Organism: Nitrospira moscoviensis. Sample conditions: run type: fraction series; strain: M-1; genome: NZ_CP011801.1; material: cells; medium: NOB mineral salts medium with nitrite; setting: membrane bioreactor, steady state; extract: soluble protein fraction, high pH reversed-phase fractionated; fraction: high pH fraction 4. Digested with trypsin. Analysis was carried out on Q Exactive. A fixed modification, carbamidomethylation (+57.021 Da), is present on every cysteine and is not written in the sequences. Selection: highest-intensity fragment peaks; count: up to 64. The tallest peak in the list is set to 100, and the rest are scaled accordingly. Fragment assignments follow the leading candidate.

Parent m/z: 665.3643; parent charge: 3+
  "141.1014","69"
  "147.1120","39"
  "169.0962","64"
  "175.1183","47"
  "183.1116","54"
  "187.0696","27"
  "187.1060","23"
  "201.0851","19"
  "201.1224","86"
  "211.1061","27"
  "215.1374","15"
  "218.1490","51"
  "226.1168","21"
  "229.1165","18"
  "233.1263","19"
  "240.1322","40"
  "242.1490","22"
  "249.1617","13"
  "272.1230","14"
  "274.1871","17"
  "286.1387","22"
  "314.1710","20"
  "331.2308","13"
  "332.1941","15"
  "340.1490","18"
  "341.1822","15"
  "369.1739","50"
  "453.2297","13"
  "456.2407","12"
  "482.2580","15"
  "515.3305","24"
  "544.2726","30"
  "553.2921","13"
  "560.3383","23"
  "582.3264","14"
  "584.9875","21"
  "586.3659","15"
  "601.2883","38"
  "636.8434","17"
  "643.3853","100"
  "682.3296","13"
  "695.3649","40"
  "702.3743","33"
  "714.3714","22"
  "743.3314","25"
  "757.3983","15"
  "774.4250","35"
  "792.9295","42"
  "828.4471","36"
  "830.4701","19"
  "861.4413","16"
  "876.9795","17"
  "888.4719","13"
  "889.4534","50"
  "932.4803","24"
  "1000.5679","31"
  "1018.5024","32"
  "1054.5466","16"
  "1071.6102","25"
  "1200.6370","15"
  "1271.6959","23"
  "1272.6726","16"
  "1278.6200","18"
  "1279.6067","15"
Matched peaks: 147.1120 = y1+, 218.1490 = y2+, 331.2308 = y3+, 702.3743 = y7+, 830.4701 = y8+, 1000.5679 = y10+, 1071.6102 = y11+, 1271.6959 = y13+, 792.9295 = y16++, 828.4471 = y17++, 876.9795 = y18++, 584.9875 = y18+++, 242.1490 = b3+, 201.1224 = y2-NH3+, 240.1322 = int(PAA), 272.1230 = int(AAE), 314.1710 = int(AEI), 369.1739 = int(PAAE), 482.2580 = int(PAAEI), 553.2921 = int(PAAEIA)
Top hit: AGIPAAEIAEAGLKGQADIAK (firm, 99%)
Error: -6.7 ppm
Explained intensity: 35%
Bond coverage: 11 of 20
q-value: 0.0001
Species: Nitrospira moscoviensis
Precursor neutral mass: 1993.071 Da
Stretches of unproven order: A1-I3, A6-I8, A9-E10, G12-L13, G15-D18